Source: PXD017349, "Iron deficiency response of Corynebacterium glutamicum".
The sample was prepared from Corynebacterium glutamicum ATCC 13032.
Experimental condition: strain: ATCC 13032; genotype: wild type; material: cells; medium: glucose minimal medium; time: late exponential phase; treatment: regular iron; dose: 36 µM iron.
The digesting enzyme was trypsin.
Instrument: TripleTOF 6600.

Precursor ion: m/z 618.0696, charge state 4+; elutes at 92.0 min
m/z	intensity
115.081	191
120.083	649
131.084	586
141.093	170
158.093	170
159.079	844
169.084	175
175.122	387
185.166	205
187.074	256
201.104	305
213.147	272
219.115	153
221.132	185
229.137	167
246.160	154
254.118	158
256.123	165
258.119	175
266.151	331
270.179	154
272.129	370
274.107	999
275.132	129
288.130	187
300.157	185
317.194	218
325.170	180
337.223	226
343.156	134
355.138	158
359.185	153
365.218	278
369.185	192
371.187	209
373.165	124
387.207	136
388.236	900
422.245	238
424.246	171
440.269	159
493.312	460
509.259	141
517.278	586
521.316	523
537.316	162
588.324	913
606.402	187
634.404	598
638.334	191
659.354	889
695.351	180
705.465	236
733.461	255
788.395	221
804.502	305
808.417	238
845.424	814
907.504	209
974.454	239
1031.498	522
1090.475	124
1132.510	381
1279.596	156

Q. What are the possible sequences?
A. SADLPPAVGVLVAFTGEGEAAEAAAR (very strong)

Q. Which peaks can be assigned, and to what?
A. y1+ (175.122), y2+ (246.160), y3+ (317.194), y4+ (388.236), y5+ (517.278), y6+ (588.324), y7+ (659.354), y8+ (788.395), y9+ (845.424), y10+ (974.454), y11+ (1031.498), y12+ (1132.510), y13+ (1279.596), b2+ (159.079), b3+ (274.107), b9+ (808.417), b10+ (907.504), y1-NH3+ (158.093), b4-H2O+ (369.185), a2+ (131.084), int AD (187.074), int AF (219.115), int EAA-H2O (254.118), int PPA (266.151), int EAA (272.129), int ADL (300.157), int PPAVG (422.245), int PPAVGV (521.316), Imm-F (120.083)

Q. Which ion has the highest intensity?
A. m/z 274.107 is assigned as b3+, that is, the first 3 residues (SAD), charge 1+.

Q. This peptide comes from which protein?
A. Elongation factor Ts (tsf, Q8NP02), residues 153 to 178.

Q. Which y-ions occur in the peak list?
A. y1, y2, y3, y4, y5, y6, y7, y8, y9, y10, y11, y12 and y13.